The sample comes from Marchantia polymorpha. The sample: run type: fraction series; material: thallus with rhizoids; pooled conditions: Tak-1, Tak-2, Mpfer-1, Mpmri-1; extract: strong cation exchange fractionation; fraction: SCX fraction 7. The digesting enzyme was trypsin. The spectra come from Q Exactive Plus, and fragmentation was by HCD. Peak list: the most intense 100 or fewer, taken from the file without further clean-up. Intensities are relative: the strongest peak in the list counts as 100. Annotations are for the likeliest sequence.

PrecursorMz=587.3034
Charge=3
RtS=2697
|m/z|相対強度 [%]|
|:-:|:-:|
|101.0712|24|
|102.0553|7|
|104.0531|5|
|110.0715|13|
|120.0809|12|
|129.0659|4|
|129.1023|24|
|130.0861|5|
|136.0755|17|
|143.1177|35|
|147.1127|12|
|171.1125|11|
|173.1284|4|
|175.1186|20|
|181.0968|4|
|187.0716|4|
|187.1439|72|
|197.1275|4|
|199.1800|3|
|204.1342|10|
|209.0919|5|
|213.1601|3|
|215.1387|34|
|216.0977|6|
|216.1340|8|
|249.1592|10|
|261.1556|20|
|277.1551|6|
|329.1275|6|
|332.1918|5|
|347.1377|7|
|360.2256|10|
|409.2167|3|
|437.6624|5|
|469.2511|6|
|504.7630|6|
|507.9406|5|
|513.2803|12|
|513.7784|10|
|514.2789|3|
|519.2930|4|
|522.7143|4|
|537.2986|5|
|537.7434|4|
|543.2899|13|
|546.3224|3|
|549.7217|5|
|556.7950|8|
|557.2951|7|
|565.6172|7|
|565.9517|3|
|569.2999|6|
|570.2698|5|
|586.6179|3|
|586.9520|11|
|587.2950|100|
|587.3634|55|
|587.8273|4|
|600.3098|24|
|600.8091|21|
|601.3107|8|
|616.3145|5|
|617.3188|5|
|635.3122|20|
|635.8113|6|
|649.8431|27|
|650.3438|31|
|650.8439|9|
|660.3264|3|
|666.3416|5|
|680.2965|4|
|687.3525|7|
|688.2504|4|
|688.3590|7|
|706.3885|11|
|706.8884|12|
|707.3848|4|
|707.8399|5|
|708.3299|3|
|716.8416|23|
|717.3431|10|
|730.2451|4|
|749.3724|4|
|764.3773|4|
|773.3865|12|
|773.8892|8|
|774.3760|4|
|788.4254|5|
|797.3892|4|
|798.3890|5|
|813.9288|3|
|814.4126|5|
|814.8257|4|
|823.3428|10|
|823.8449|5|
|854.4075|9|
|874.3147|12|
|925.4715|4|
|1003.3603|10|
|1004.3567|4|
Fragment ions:
- 101.0712: imm(Q)
- 102.0553: imm(E)
- 110.0715: imm(H)
- 129.1023: y1-H2O
- 130.0861: y1-NH3
- 136.0755: imm(Y)
- 147.1127: y1
- 187.1439: a2
- 197.1275: b2-H2O
- 204.1342: y2
- 215.1387: b2
- 261.1556: y3
- 360.2256: y4
- 546.3224: y6
- 635.3122: y12++
- 635.8113: y12++ isotope
- 707.8399: y13-H2O++
- 708.3299: y13-NH3++
- 716.8416: y13++
- 717.3431: y13++ isotope
- 764.3773: y14-H2O++
- 773.3865: y14++
- 773.8892: y14++ isotope
- 788.4254: y8
- 798.3890: b15-H2O++
Best hit: TLIYTENHNQSVVGGK
Certainty: near certain, 99%
Modified residues: none; Elemental formula: C76H122N22O26; Bond coverage: 9 of 15; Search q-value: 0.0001